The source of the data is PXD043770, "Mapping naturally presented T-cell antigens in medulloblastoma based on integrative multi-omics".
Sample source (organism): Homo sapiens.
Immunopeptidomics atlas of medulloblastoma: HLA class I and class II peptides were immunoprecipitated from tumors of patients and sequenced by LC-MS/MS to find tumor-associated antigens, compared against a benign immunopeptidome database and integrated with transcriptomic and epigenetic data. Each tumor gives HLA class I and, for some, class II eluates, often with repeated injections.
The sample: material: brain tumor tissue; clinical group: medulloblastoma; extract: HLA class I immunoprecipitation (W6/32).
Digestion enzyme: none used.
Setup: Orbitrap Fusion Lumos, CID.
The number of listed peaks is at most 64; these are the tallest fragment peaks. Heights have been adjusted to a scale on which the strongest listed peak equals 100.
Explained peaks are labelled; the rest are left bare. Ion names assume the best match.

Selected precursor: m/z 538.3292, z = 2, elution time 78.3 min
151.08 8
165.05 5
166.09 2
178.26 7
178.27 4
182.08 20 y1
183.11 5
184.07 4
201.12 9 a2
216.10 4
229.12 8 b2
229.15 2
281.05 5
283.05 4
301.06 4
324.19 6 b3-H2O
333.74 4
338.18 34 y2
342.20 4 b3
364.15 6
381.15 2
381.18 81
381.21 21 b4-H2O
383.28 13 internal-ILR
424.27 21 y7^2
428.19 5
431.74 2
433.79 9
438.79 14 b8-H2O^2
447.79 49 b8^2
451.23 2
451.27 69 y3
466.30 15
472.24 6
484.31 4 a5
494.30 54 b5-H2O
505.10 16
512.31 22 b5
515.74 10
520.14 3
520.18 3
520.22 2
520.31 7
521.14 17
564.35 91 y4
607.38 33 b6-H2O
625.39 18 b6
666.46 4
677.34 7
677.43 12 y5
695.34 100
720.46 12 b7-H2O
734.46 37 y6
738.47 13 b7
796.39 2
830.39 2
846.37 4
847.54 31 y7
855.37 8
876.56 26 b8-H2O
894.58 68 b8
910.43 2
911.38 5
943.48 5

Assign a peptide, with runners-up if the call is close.
EVLGLILRY [0.99]
Looks chimeric with: M[+15.9949]YTLGITNF, charge 2, m/z 538.26; its peaks: y1 166.09 | y3 381.18 | b6 695.34 | b7 796.39 | b8 910.43